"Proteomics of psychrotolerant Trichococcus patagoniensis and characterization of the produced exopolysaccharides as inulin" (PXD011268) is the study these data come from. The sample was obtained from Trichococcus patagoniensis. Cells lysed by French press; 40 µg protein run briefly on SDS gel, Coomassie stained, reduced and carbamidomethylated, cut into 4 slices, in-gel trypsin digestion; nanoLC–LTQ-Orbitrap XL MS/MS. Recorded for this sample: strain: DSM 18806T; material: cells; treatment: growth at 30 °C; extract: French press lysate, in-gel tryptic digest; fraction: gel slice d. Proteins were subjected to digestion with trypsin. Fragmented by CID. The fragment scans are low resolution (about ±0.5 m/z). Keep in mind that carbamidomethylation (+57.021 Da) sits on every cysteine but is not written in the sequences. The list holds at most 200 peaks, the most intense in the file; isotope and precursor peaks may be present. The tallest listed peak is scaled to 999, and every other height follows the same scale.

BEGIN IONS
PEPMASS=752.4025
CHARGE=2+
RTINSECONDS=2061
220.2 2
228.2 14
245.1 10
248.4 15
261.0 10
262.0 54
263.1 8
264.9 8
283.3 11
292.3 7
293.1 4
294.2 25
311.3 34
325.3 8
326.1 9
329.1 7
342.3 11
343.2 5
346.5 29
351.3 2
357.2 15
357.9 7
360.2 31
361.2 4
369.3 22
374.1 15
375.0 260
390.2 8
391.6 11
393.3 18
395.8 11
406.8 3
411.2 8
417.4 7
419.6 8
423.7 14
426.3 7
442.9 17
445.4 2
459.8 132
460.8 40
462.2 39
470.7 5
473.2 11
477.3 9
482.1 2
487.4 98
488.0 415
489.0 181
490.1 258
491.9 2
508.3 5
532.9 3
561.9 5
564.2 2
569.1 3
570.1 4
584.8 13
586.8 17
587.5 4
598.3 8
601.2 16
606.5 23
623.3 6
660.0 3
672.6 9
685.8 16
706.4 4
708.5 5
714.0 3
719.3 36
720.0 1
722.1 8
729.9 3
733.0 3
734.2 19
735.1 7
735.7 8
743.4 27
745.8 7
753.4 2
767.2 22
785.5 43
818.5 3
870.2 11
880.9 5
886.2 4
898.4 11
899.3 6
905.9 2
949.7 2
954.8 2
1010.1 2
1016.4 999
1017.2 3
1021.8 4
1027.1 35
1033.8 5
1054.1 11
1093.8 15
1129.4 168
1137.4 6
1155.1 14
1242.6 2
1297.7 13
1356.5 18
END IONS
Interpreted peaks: 360.2 y(6)++, 375.0 b(3)+, 488.0 b(4)+, 489.0 b(4)+ isotope, 719.3 y(6)+, 743.4 parent-H2O++, 767.2 b(7)-H2O+, 785.5 b(7)+, 1016.4 y(9)+, 1129.4 y(10)+
Peptide: M(ox)NLIPTVIEQSSR
Assignment confidence: 90%
Theoretical neutral mass: 1502.7763 Da
Intensity explained: 60%
Bonds covered: 3 of 12
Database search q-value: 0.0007
Source protein: ATP-dependent Clp protease proteolytic subunit (clpP, A0A2T5IN87)
Protein's organism: Trichococcus patagoniensis
Order not fixed by the main ion series: M1-L3, P5-V7, I8-R13